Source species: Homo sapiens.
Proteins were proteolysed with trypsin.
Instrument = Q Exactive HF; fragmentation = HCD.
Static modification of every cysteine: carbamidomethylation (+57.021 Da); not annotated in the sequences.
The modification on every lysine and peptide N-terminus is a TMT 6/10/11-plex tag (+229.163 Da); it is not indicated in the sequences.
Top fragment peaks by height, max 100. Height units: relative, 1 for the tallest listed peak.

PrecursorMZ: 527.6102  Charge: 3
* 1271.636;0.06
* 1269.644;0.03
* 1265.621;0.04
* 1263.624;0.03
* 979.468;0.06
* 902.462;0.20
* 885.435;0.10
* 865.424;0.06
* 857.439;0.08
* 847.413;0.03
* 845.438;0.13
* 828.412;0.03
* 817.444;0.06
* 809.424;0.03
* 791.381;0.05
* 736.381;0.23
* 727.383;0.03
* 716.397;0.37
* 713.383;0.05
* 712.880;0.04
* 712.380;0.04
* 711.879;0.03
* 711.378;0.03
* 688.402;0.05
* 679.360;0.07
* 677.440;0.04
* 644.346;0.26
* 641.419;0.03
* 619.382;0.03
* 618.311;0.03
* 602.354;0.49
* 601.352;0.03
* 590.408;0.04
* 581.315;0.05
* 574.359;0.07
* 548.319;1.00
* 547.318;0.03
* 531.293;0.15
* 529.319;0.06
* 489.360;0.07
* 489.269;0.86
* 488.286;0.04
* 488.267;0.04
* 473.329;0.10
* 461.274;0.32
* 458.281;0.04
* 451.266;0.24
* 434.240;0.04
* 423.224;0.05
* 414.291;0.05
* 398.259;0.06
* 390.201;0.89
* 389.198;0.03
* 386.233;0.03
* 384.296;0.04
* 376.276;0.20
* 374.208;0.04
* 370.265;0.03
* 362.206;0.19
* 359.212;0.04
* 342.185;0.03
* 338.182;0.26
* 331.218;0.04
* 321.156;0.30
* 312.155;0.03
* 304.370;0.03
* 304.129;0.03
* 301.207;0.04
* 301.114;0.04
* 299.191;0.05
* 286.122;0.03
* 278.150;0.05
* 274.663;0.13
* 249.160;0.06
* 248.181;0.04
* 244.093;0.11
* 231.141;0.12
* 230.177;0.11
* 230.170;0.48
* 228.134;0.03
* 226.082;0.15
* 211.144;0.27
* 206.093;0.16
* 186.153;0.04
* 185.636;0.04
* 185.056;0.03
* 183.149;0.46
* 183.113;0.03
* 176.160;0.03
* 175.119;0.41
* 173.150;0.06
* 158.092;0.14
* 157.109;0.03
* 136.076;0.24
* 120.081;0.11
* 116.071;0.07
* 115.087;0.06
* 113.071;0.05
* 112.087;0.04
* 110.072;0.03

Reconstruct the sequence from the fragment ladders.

The precursor, m/z 527.6102 with charge state 3+, has neutral mass 1579.809 Da.

Stepping through the y ions from the C-terminus, beginning from water plus a proton (19.018):
y1 175.119: +156.101 = R
y2 338.182: +163.063 = Y
y3 451.266: +113.084 = L/I
y4 548.319: +97.053 = P
y5 679.360: +131.041 = M
y6 736.381: +57.021 = G
y7 865.424: +129.043 = E
y8 979.468: +114.044 = N
Interval from the last y ion to the full peptide (MH+): 601.35 = an unassigned stretch

The b ladder begins at 1.007 (a proton) and is read from the N-terminus:
b1 390.201: +389.194 = C(+57.02) with the terminal +229.16
b2 489.269: +99.068 = V
b3 602.354: +113.085 = L/I
b4 716.397: +114.043 = N
b5 845.438: +129.041 = E
b6 902.462: +57.024 = G

The matched peptide is CVLNEGMPIYR, calculated mass 1579.805 Da. The masses do not tell L from I, so that choice is not read from the ladders.

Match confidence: 99%
What each peak is:
m/z 112.087: R-NH3 immonium
m/z 136.076: Y immonium
m/z 157.109: y(1)-H2O
m/z 158.092: y(1)-NH3
m/z 175.119: y(1)
m/z 183.149: internal-PI-CO
m/z 211.144: internal-PI
m/z 226.082: internal-NE-H2O
m/z 228.134: internal-LN
m/z 230.170: whole tag
m/z 244.093: internal-NE
m/z 274.663: y(4)++
m/z 286.122: internal-GMP
m/z 301.114: internal-NEG
m/z 321.156: y(2)-NH3
m/z 338.182: y(2)
m/z 342.185: internal-MPI
m/z 362.206: a(1)
m/z 374.208: internal-PIY
m/z 390.201: b(1)
m/z 434.240: y(3)-NH3
m/z 451.266: y(3)
m/z 461.274: a(2)
m/z 489.269: b(2)
m/z 531.293: y(4)-NH3
m/z 548.319: y(4)
m/z 574.359: a(3)
m/z 602.354: b(3)
m/z 679.360: y(5)
m/z 688.402: a(4)
m/z 716.397: b(4)
m/z 736.381: y(6)
m/z 817.444: a(5)
m/z 828.412: b(5)-NH3
m/z 845.438: b(5)
m/z 847.413: y(7)-H2O
m/z 865.424: y(7)
m/z 885.435: b(6)-NH3
m/z 902.462: b(6)
m/z 979.468: y(8)